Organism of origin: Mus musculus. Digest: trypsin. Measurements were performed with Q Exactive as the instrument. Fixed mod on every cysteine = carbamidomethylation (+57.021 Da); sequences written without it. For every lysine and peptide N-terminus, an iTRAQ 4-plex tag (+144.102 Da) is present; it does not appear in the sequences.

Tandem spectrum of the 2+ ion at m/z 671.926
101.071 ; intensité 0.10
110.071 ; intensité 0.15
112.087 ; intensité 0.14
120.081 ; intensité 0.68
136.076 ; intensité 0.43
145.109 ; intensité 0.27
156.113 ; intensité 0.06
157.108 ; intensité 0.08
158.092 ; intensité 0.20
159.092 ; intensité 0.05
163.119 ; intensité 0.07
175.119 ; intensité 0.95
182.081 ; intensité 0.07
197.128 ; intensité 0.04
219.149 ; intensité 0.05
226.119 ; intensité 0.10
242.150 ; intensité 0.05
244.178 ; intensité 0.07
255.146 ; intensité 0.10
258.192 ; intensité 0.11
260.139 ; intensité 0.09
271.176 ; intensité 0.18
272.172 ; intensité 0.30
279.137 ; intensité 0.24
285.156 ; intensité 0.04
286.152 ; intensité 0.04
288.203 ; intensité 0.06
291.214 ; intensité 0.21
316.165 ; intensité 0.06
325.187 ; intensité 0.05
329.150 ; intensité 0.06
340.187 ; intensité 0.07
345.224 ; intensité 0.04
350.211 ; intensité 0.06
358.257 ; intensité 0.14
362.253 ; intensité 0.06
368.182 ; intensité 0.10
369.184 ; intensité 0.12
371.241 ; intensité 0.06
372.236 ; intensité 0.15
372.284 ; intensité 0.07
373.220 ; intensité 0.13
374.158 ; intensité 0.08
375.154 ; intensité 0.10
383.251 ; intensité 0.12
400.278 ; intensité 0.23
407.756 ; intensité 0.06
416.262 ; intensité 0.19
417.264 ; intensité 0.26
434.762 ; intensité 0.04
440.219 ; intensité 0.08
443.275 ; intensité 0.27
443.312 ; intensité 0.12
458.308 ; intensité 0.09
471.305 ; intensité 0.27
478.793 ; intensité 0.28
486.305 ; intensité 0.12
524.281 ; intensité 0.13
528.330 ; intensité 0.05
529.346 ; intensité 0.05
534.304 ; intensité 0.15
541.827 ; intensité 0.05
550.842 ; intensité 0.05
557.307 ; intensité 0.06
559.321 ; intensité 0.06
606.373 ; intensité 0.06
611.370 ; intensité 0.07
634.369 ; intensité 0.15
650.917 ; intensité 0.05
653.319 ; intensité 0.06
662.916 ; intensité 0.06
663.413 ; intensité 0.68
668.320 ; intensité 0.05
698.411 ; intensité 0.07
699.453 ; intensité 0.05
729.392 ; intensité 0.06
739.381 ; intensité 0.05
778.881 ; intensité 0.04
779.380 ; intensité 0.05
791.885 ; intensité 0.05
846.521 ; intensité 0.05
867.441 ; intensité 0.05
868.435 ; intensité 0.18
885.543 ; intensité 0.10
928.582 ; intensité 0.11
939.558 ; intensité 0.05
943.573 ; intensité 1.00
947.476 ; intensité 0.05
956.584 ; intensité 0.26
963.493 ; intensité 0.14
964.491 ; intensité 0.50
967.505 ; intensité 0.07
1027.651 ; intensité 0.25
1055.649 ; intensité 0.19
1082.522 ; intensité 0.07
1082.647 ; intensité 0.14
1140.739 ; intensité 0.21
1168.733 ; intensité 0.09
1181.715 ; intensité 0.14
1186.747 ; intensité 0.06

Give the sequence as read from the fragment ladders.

At charge 2+, a precursor m/z of 671.926 gives a neutral mass of 1341.837 Da.

From a start of water plus a proton (19.018), the y ions read from the C-terminal end:
y1 175.119: +156.101 = R
y2 288.203: +113.084 = L/I
y4 458.308: +170.105 = maybe A + V, or G + L/I; order not shown
y5 529.346: +71.038 = A
y7 699.453: +170.107 = maybe A + V, or G + L/I; order not shown
y8 846.521: +147.068 = F
y9 943.573: +97.052 = P
The gap from the last y ion to the whole peptide (MH+) is 399.27, which corresponds to maybe R + V, after taking off the terminal +144.10; order not shown

b ladder, read from the N-terminal end, beginning with a proton (1.007):
b1 244.178: +243.171 = V with the terminal +144.10
b2 400.278: +156.100 = R
b 885.543: +485.265 = residues not identified by this step
b 956.584: +71.041 = A
b 1055.649: +99.065 = V
b 1168.733: +113.084 = L/I
What remains between the final b ion and the whole peptide (MH+, less water)? 156.10 = R

Result: VRPF{170.107}AAVLR, incomplete where a mass is shown. Read L as L or I.

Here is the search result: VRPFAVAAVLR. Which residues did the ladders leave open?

Gap 170.107 -> AV (170.106)
Whole peptide: calculated 1341.837 Da, measured 1341.837.

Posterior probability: 99%
Annotation: 112.09 -> imm(R-NH3) | 120.08 -> imm(F) | 145.11 -> cleaved tag | 157.11 -> y1-H2O | 158.09 -> y1-NH3 | 175.12 -> y1 | 242.15 -> internal-AVA | 244.18 -> b1 | 271.18 -> y2-NH3 | 288.20 -> y2 | 316.17 -> internal-PFA | 372.28 -> a2 | 383.25 -> b2-NH3 | 400.28 -> b2 | 407.76 -> b6++ | 434.76 -> b7-NH3++ | 443.28 -> b7++ | 458.31 -> y4 | 478.79 -> b8++ | 528.33 -> b9++ | 529.35 -> y5 | 541.83 -> y10-NH3++ | 557.31 -> internal-PFAVAA | 662.92 -> p-H2O++ | 663.41 -> p-NH3++ | 698.41 -> b5-NH3 | 699.45 -> y7 | 846.52 -> y8 | 885.54 -> b7 | 928.58 -> a8 | 939.56 -> b8-NH3 | 943.57 -> y9 | 956.58 -> b8 | 1027.65 -> a9 | 1055.65 -> b9 | 1082.65 -> y10-NH3 | 1140.74 -> a10 | 1168.73 -> b10